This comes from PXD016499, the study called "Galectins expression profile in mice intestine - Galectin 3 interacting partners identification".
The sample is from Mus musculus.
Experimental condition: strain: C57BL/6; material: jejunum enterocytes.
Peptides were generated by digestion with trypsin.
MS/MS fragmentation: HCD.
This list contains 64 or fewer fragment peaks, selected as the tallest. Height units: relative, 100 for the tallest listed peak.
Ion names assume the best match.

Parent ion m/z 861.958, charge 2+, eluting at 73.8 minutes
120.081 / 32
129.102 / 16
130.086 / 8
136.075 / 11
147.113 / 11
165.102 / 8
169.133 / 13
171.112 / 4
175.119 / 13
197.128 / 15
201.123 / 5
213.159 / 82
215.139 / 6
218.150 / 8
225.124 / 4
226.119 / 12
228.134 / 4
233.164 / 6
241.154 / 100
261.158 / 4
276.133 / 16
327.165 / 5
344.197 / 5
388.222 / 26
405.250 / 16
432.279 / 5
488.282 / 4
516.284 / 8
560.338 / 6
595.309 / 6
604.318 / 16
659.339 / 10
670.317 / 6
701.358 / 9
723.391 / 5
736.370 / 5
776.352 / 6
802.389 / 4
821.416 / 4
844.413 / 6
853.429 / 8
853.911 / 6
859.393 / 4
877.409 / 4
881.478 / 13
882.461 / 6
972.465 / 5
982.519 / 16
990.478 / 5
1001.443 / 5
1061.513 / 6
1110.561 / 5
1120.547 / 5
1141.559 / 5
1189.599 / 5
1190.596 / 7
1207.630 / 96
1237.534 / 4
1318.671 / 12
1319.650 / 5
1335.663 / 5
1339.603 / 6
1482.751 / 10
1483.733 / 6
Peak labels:
m/z 147.113: y1
m/z 218.150: y2
m/z 432.279: y4
m/z 560.338: y5
m/z 723.391: y6
m/z 881.478: y8
m/z 982.519: y9
m/z 1110.561: y10
m/z 1207.630: y11
m/z 604.318: y11++
m/z 1482.751: y13
m/z 241.154: b2
m/z 388.222: b3
m/z 516.284: b4
m/z 129.102: y1-H2O
m/z 130.086: y1-NH3
m/z 201.123: y2-NH3
m/z 1189.599: y11-H2O
m/z 1190.596: y11-NH3
m/z 595.309: y11-H2O++
m/z 1318.671: y12-NH3
m/z 659.339: y12-H2O++
m/z 213.159: a2
m/z 853.429: parent-NH3++
m/z 197.128: int TL-H2O
m/z 215.139: int TL
m/z 226.119: int QP
m/z 233.164: int LF-CO
m/z 261.158: int LF
m/z 276.133: int FQ
m/z 327.165: int PQT
m/z 120.081: immonium F
m/z 136.075: immonium Y
Best candidate: (+26)-TLFQPQTGTYQTLAK
Chance of being right: 80%
Measured neutral mass: 1721.901 Da